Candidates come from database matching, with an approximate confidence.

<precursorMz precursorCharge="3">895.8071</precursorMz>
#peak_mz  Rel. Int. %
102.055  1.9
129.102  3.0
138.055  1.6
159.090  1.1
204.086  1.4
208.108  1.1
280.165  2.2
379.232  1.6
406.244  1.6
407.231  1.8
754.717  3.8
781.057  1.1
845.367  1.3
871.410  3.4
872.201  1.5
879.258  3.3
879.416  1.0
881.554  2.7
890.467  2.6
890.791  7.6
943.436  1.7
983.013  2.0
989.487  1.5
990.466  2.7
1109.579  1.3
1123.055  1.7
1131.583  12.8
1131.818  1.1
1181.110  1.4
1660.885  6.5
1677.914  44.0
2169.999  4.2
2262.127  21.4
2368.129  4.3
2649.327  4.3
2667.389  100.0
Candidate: QPVVPAEATDPVEQRAQEAPRRQL, 0.60
Ions assigned: 102.055 [imm. E], 208.108 [b2-H2O], 406.244 [b4-H2O], 407.231 [b4-NH3], 983.013 [y17(2+)], 990.466 [b10-H2O], 1123.055 [y20-NH3(2+)], 1131.583 [y20(2+)], 1181.110 [y21(2+)], 1660.885 [y14-NH3], 1677.914 [y14], 2262.127 [y20]

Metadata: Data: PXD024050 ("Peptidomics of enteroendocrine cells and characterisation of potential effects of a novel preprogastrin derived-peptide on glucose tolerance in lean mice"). In terms of species, the sample is from Mus musculus. Keep in mind that nobody digested this sample with a protease before measuring it. Measured on Q Exactive.